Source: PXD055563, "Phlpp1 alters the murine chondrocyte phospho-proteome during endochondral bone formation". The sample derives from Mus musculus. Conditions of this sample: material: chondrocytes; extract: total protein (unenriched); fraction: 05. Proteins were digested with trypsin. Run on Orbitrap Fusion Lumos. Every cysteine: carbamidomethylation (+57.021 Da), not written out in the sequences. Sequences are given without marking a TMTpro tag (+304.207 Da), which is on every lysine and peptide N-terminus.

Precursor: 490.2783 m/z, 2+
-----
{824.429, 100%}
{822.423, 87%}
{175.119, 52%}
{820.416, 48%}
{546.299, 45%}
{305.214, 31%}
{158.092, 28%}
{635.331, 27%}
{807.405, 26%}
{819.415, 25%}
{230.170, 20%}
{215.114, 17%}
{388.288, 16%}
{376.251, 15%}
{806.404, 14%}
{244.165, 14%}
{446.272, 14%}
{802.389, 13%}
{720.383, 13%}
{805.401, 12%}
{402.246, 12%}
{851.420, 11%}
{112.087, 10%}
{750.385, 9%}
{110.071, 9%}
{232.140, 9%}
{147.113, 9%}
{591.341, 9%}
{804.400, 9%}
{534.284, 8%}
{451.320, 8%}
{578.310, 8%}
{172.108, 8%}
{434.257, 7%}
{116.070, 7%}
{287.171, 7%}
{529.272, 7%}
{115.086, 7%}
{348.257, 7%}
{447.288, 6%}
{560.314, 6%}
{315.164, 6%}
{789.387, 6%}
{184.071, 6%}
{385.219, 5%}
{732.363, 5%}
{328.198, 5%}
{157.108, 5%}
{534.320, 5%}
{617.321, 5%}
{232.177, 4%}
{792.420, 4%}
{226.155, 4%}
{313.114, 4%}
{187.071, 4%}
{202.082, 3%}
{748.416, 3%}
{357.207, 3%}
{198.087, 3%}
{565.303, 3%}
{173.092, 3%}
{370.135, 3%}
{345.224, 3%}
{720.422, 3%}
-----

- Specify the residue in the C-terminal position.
  R, arginine.

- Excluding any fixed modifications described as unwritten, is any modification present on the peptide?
  No, none to report.

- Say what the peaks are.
  175.119 -> y1 +R | 232.140 -> y2 +G | 345.224 -> y3 +L | 402.246 -> y4 +G | 546.299 -> y6 +GS | 434.257 -> b1 +E | 578.310 -> b3 +GS | 635.331 -> b4 +G | 748.416 -> b5 +L | 157.108 -> y1-H2O | 158.092 -> y1-NH3 | 215.114 -> y2-NH3 | 328.198 -> y3-NH3 | 385.219 -> y4-NH3 | 529.272 -> y6-NH3 | 617.321 -> b4-H2O | 720.422 -> a5 | 184.071 -> internal GSG-H2O | 202.082 -> internal GSG | 315.164 -> internal GSGL | 112.087 -> imm(R-NH3) | 305.214 -> tag ion

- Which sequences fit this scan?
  {"EGSGLGR": "95%"}

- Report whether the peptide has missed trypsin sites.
  Zero missed sites.

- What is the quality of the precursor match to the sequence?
  theoretical_mz=490.2782; error=+0.2 ppm.

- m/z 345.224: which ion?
  m/z 345.224, ion y3, the last 3 residues (LGR), charge 1+.

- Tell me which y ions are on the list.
  y1, y2, y3, y4 and y6.